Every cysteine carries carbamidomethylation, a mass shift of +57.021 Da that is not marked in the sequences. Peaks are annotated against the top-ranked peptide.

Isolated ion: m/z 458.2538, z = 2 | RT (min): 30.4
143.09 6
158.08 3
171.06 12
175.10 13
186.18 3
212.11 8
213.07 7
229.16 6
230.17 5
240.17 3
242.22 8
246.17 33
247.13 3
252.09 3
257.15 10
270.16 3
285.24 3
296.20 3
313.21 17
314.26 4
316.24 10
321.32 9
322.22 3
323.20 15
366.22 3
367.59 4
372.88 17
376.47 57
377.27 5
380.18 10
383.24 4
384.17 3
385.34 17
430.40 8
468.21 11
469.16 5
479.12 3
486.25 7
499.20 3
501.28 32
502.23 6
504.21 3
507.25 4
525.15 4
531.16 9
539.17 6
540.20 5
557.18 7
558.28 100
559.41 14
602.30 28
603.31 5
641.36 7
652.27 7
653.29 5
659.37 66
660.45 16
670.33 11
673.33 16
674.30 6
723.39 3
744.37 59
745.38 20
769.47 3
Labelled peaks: y1 (175.10) | y2 (246.17) | y4 (430.40) | y5 (501.28) | y6 (558.28) | y7 (659.37) | b3 (257.15) | b6 (486.25) | b7 (557.18) | b8 (670.33) | y1-NH3 (158.08) | y7-H2O (641.36) | y7-H2O++ (321.32) | y8-H2O (769.47) | y8-H2O++ (385.34) | b3-NH3 (240.17) | b6-H2O (468.21) | b7-H2O (539.17) | b8-H2O (652.27) | b9-H2O (723.39) | y5 iso1 (502.23) | y6 iso1 (559.41) | y7 iso1 (660.45)
Potential peptides: {"AGQTGAAIAR": "99%"}
Precursor mass error: -0.4 ppm
Explained intensity: 50%
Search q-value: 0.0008
From protein: Adventurous gliding motility protein U (B9G79_14345, A0A1Z3NB59)
Species: Bdellovibrio bacteriovorus
Residues whose order the peaks leave open: A1-Q3

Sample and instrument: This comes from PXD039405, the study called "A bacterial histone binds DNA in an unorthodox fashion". Sample conditions: organism: Bdellovibrio bacteriovorus; material: cells; extract: sucrose gradient top fraction (soluble cytosolic proteins); method: LTQ Orbitrap Velos, CID, 120 min stepped gradient. Proteins were digested with trypsin. How were the ions fragmented? By CID. Fragments were measured at unit resolution, so match them within 0.5 m/z.